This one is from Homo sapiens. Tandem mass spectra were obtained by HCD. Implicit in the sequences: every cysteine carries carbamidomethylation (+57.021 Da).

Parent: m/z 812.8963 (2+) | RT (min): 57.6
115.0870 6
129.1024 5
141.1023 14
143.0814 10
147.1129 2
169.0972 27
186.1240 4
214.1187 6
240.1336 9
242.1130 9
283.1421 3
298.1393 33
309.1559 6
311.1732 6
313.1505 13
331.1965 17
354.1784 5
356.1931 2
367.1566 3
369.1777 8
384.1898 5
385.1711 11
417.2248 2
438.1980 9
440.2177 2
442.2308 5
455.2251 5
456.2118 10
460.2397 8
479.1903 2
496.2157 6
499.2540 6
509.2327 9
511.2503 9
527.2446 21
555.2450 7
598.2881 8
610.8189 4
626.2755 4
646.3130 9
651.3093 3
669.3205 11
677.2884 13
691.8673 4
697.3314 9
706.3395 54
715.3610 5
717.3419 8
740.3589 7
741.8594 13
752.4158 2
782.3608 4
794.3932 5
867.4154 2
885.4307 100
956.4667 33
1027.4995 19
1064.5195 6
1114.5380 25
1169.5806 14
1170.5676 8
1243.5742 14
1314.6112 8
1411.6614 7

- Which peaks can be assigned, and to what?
  y1 +K 147.1129, y3 +PS 331.1965, y4 +E 460.2397, y6 +GE 646.3130, y7 +A 717.3419, y9 +PA 885.4307, y10 +A 956.4667, y11 +A 1027.4995, y12 +S 1114.5380, y13 +E 1243.5742, y14 +A 1314.6112, y15 +P 1411.6614, y15²⁺ 706.3395, y16²⁺ +A 741.8594, b2 +AA 143.0814, b3 +A 214.1187, b4 +P 311.1732, b6 +AE 511.2503, b7 +S 598.2881, b8 +A 669.3205, b9 +A 740.3589, y1-H2O 129.1024, y4-H2O 442.2308, y9-H2O 867.4154, y15-H2O²⁺ 697.3314, b8-H2O 651.3093, a2 115.0870, a3 186.1240, int. AP-CO 141.1023, int. AP 169.0972, int. AAP 240.1336, int. PAE 298.1393, int. APAE 369.1777, int. PAES 385.1711, int. PAESA 456.2118, int. PAESAA 527.2446, int. PAAGEE 555.2450

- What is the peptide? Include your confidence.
  AAAPAESAAPAAGEEPSK
P(correct): 99%

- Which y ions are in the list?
  y1, y3, y4, y6, y7, y9, y10, y11, y12, y13, y14, y15 and y16.